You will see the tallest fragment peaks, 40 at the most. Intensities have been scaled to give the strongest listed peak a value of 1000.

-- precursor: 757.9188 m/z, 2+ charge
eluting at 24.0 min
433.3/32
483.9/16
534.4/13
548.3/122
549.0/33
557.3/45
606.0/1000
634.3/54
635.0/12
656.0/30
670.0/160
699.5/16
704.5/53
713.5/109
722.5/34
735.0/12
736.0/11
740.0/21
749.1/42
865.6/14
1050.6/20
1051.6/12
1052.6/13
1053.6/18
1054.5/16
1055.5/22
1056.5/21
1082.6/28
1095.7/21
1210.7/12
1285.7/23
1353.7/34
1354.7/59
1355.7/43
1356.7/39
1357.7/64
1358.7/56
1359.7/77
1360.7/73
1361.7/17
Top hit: [TMTpro]-QK[TMTpro]TEN[Deamidated]GASA - 99%
PTMs: a TMTpro tag on the N-terminus, a TMTpro tag on K2 and deamidation on N5 | Elemental formula: C51[13C]14H109N13[15N]4O23 | Calculated mass: 1513.8233 Da | Precursor error: -0.2 ppm | Bond coverage: 6 of 8 | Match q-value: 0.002 | Protein match: Parathymosin (PTMS, P20962) | Residues: 94-102 | Protein's organism: Homo sapiens | Precursor neutral mass: 1513.823 Da
Fragment ions: 433.3 [b1]; 548.3 [b4 2+]; 606.0 [b5 2+]; 670.0 [b7 2+]; 713.5 [b8 2+]; 749.1 [p-H2O 2+]; 865.6 [b2]; 1082.6 [y8]; 1095.7 [b4]

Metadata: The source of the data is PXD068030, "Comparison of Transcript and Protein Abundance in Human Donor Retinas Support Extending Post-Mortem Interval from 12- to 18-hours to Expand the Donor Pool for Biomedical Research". Source species: Homo sapiens. Sample details: material: retina (macular punch inferior to fovea); mixed in multiplex: post-mortem interval 12 h and 18 h, 7 donors; fraction: high pH fraction 21% acetonitrile. Digestion protease: trypsin. Data were collected with CID fragmentation on Orbitrap Eclipse. MS2 resolution: low (0.5 m/z tolerance).